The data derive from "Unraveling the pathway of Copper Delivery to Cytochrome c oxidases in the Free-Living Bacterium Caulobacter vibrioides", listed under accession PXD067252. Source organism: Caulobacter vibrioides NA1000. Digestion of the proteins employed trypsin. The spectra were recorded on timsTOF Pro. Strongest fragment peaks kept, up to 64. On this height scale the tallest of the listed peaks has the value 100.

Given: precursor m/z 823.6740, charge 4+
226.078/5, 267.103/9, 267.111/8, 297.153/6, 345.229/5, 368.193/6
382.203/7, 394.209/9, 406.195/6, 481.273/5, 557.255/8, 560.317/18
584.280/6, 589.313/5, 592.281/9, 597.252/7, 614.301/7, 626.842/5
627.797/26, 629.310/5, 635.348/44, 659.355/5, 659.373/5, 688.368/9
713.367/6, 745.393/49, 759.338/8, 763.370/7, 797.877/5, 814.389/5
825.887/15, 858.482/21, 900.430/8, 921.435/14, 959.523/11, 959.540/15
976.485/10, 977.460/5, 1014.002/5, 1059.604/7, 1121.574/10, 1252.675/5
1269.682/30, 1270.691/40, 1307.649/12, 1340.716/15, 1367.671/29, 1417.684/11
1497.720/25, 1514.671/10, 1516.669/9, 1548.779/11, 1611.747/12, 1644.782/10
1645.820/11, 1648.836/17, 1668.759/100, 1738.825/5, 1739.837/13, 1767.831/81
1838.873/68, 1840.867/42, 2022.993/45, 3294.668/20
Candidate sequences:
#1 HEAGAPSLHPDAALEDGVALAPNVTIGQGASIGR	near certain
Mods: none
Calculated mass: 3290.6644 Da
Mass error: +0.8 ppm
Backbone bonds with an ion: 18 of 33
Source protein: UDP-3-O-acylglucosamine N-acyltransferase (lpxD, B8GWR3)
Position in protein: 109-142
Taxon: Caulobacter vibrioides
Observed mass: 3290.667 Da
Peak labels: 1668.759 (b17), 1767.831 (b18), 1838.873 (b19), 745.393 (y8), 2022.993 (b21), 635.348 (y13^2), 1270.691 (y13 M+1), 1269.682 (y13), 1367.671 (b14), 627.797 (b13^2), 858.482 (y9), 560.317 (y6), 1340.716 (y14), 825.887 (b17-H2O^2), 1739.837 (a18), 1611.747 (b16), 959.523 (y10), 976.485 (b20^2), 688.368 (y7), 592.281 (b12^2), 267.111 (b2), 900.430 (b9), 763.370 (b8), 626.842 (y13-NH3^2), 1252.675 (y13-NH3), 345.229 (y3)